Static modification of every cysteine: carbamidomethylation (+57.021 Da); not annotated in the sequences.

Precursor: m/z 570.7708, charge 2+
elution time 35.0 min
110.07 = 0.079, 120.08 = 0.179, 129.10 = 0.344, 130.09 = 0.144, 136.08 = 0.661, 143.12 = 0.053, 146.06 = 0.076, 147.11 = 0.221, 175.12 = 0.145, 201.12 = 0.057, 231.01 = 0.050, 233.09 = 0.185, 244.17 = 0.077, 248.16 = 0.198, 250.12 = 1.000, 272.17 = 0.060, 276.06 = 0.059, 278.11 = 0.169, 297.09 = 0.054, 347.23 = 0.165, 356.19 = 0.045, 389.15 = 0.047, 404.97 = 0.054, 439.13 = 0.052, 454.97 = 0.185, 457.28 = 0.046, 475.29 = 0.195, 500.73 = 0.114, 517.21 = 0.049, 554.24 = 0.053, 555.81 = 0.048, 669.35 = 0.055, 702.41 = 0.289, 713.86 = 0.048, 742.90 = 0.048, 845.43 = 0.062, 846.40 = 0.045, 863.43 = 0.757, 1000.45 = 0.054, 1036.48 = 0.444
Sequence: NYCN(deam)IQVTK 95%
Modified residues: deamidation on N4 | Molecular formula: C48H77N13O17S | Precursor error: -0.9 ppm | Matched intensity: 63% | Protein: Coatomer subunit delta (ARCN1, P48444) | Protein's organism: Homo sapiens | Stretches of unproven order: N1-Y2, C3-I5
Matched peaks:
ion	m/z
y1-H2O	129.10
y1-NH3	130.09
immonium Y	136.08
y1	147.11
internal VT	201.12
y2	248.16
a2	250.12
internal CN(deam)	276.06
b2	278.11
y3	347.23
internal CN(deam)I	389.15
y4-H2O	457.28
y4	475.29
internal CN(deam)IQ	517.21
y7-H2O	845.43
y7-NH3	846.40
y7	863.43

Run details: Source species: Homo sapiens. Enzyme: trypsin. Frag. method: HCD.